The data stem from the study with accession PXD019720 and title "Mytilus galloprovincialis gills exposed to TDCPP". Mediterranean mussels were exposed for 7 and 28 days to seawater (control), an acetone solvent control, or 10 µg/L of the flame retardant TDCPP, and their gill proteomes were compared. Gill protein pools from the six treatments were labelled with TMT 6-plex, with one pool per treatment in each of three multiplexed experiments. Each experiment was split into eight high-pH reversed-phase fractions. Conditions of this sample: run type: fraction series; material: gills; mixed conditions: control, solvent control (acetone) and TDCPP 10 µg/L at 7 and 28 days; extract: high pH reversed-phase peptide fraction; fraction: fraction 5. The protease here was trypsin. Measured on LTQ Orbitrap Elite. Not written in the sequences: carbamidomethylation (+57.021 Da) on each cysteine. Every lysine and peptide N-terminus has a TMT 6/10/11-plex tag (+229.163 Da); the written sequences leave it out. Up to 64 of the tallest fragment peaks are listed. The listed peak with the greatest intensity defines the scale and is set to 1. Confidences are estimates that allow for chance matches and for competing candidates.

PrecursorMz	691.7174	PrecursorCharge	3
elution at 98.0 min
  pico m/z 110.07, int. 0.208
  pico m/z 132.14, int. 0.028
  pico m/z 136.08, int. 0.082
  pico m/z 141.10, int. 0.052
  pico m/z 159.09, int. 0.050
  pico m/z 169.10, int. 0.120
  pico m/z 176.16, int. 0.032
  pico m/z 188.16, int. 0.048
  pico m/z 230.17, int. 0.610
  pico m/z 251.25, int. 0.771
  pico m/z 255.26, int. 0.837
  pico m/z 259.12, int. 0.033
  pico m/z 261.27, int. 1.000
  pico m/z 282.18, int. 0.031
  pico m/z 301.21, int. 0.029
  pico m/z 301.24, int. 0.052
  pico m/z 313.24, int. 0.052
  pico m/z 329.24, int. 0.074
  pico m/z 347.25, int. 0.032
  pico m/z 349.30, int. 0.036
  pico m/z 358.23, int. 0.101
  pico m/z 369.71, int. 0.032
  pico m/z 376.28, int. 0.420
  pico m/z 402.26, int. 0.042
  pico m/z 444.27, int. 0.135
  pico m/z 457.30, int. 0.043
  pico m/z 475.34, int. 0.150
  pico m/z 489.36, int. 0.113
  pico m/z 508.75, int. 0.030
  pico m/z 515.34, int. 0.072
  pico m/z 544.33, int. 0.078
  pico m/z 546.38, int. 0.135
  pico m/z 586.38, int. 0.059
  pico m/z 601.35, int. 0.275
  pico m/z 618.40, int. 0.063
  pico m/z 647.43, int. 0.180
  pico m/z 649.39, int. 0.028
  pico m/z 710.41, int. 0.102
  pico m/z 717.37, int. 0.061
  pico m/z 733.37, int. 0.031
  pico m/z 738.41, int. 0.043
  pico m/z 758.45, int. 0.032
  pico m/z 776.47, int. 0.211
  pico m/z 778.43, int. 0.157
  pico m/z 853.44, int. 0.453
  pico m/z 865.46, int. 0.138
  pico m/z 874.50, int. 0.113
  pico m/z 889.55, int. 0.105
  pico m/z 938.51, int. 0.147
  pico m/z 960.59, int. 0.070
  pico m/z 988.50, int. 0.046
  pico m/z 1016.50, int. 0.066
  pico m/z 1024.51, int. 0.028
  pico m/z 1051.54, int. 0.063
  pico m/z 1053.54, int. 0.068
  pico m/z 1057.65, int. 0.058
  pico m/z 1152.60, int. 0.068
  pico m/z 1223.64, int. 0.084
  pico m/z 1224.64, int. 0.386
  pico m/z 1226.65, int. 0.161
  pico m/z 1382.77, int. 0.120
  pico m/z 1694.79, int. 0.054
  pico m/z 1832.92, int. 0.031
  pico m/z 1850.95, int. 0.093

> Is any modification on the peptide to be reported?
No, nothing to report.

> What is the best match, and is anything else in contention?
QVSGHDYPAIETAVK (almost certain)

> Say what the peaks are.
376.28 → y1
475.34 → y2
546.38 → y3
647.43 → y4
776.47 → y5
889.55 → y6
960.59 → y7
1057.65 → y8
358.23 → b1
457.30 → b2
544.33 → b3
601.35 → b4
738.41 → b5
369.71 → b5(2+)
853.44 → b6
1016.50 → b7
508.75 → b7(2+)
758.45 → y5-H2O
710.41 → a5
988.50 → a7
282.18 → int(PAI)
110.07 → imm(H)
136.08 → imm(Y)
230.17 → whole tag

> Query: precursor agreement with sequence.
The error is -0.2 ppm, given a calculated m/z of 691.7175.

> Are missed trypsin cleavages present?
Zero missed sites.

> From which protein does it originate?
threonine--tRNA ligase (MGAL_10B042601, A0A8B6C556), residues 199 to 213.

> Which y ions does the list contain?
y1, y2, y3, y4, y5, y6, y7 and y8.